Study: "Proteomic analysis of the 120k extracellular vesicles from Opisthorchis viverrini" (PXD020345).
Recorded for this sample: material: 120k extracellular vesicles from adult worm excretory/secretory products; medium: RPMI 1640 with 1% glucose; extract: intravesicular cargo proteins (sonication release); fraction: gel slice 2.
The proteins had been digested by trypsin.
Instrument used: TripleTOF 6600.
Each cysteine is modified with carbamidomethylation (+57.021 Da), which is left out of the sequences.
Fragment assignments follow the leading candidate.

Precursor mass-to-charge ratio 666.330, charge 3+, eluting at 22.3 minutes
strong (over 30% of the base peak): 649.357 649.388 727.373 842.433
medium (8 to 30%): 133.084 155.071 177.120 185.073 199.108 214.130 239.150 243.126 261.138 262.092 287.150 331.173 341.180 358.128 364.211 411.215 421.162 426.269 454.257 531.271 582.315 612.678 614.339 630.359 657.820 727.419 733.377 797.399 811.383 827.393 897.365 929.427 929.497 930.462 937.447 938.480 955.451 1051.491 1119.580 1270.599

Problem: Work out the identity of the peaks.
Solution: y5 at 531.271, y6 at 630.359, y7 at 727.419, y7 2+ at 364.211, y8 at 842.433, y9 at 929.427, b4 at 341.180, b5 at 454.257, b6 at 582.315, b8 at 811.383, b10 at 955.451, b13 at 1270.599, b10-H2O at 937.447, b11-NH3 at 1051.491, a5 at 426.269

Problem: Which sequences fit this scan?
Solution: SGPVIQNDSGLSDPVSAEPK - 0.99

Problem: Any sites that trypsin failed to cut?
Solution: Missed cleavages: none.